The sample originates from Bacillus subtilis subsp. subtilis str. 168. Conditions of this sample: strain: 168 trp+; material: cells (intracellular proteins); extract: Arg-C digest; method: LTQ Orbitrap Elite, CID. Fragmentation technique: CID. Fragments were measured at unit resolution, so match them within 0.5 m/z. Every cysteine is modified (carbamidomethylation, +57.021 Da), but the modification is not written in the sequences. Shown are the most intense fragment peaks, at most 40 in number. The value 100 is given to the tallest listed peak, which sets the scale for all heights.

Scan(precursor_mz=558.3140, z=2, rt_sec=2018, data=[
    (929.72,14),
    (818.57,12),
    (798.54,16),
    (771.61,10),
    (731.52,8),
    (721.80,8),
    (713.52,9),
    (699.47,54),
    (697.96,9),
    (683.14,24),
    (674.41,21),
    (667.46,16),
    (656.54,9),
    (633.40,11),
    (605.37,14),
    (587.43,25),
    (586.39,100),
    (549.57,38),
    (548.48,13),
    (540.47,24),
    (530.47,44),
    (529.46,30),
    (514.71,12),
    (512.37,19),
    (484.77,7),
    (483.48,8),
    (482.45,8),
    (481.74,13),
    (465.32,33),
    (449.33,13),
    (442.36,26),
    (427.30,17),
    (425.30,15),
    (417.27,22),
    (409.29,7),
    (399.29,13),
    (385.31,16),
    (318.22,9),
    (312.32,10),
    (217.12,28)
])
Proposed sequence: SVMVLGSGPIR
Posterior probability: 99%
Molecular formula: C48H86N14O14S
Calculated monoisotopic mass: 1114.6169 Da
Mass error: -3.1 ppm
Intensity explained: 62%
Bonds covered: 7 of 10
Protein: Carbamoyl phosphate synthase pyrimidine-specific large chain (pyrAB, P25994)
Residues: 553-563
Organism: Bacillus subtilis
Interpreted peaks:
318.22 b3
385.31 y3
399.29 b4-H2O
417.27 b4
425.30 y4-NH3
442.36 y4
465.32 y9++
512.37 b5-H2O or y5-NH3
529.46 y5
530.47 b5
549.57 p-H2O++
586.39 y6
674.41 b7
699.47 y7
713.52 b8-H2O
731.52 b8
798.54 y8
929.72 y9